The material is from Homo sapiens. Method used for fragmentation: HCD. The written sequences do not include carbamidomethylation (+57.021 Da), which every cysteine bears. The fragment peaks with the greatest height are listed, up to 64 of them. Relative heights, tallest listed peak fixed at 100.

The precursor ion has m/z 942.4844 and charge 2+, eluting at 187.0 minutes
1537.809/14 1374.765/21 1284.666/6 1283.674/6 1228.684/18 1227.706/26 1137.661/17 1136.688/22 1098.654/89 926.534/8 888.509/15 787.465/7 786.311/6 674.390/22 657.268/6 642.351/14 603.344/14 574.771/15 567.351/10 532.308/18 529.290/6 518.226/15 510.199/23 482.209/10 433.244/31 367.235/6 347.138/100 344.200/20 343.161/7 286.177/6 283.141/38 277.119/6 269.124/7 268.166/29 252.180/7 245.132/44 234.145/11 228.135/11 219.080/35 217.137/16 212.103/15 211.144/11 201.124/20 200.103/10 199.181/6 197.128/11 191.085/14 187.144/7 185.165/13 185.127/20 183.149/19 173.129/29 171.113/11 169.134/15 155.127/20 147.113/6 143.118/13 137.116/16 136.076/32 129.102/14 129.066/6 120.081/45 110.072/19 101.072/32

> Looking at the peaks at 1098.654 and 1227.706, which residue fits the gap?
Peak-to-peak difference 129.052; matches glutamate (E), residue mass 129.043.

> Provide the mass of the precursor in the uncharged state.
1882.954 Da, from (m/z − 1.00728) × 2.

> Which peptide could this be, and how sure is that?
#1 M(ox)AQYFEPLTLAAVGAASK 99%

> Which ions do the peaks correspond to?
- 101.072: imm. Q
- 120.081: imm. F
- 129.066: int(GA)
- 129.102: y1-H2O
- 136.076: imm. Y
- 143.118: int(AV-CO)
- 147.113: y1
- 171.113: int(AV)
- 183.149: int(PL-CO)
- 185.127: int(LA)
- 191.085: a2
- 200.103: int(AQ)
- 211.144: int(PL)
- 219.080: b2
- 228.135: int(AVG)
- 234.145: y2
- 268.166: int(TLA-H2O)
- 277.119: int(FE)
- 283.141: b3-CH4SO
- 286.177: int(TLA)
- 347.138: b3
- 433.244: y5
- 482.209: a4
- 510.199: b4
- 532.308: y6
- 567.351: int(PLTLAA)
- 603.344: y7
- 657.268: b5
- 674.390: y8
- 786.311: b6
- 787.465: y9
- 888.509: y10
- 1098.654: y12
- 1227.706: y13
- 1374.765: y14
- 1537.809: y15